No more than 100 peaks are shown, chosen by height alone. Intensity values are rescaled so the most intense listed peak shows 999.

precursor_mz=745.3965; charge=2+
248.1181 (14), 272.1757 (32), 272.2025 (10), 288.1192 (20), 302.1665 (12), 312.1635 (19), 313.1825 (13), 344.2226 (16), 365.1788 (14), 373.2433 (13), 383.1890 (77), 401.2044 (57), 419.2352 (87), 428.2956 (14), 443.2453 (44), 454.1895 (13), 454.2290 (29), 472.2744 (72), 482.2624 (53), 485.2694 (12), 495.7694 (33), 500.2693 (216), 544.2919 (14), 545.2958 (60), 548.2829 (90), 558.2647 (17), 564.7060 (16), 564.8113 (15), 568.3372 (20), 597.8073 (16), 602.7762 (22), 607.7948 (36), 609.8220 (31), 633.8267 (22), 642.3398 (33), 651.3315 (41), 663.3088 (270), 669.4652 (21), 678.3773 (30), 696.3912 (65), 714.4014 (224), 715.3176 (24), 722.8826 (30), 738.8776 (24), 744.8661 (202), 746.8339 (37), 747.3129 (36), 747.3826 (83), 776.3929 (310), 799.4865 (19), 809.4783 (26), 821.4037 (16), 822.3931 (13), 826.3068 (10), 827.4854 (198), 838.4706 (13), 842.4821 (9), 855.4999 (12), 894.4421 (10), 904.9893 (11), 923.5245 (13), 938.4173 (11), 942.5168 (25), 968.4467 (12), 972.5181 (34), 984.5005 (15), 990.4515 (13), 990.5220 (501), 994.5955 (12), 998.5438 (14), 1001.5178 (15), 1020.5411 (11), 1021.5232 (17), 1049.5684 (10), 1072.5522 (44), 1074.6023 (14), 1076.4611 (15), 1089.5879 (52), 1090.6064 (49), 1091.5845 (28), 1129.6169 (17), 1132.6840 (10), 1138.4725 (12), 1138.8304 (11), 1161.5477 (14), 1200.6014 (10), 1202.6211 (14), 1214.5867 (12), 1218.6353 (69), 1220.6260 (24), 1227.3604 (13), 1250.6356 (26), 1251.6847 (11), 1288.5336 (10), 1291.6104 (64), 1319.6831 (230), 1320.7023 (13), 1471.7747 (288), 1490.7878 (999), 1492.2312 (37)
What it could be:
1. GLTEVK[hydroxyisobutyryl]IDEFPR (prob. 0.90)
Modifications: hydroxyisobutyrylation on K6
Ion assignments: y2 at 272.18, y3 at 419.24, y4 at 548.28, y5 at 663.31, y6 at 776.39, y7 at 990.52, y7 2+ at 495.77, y8 at 1089.59, y8 2+ at 545.30, y10 at 1319.68, b4 at 401.20, b5 at 500.27, b6 at 714.40, b7 at 827.49, b8 at 942.52, b10 at 1218.64, b10 2+ at 609.82, y7-H2O at 972.52, y8-NH3 at 1072.55, y10-H2O 2+ at 651.33, b4-H2O at 383.19, b5-H2O at 482.26, b6-H2O at 696.39, b7-H2O at 809.48, b10-H2O at 1200.60, a5 at 472.27, a7 at 799.49

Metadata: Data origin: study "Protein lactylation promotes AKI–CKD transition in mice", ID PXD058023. The origin of the sample is Mus musculus. Experimental condition: material: kidney. Cleavage enzyme: trypsin. Mass spectrometer: timsTOF Pro. Fragment m/z values are singly charged equivalents where a charge could be assigned, and as recorded otherwise.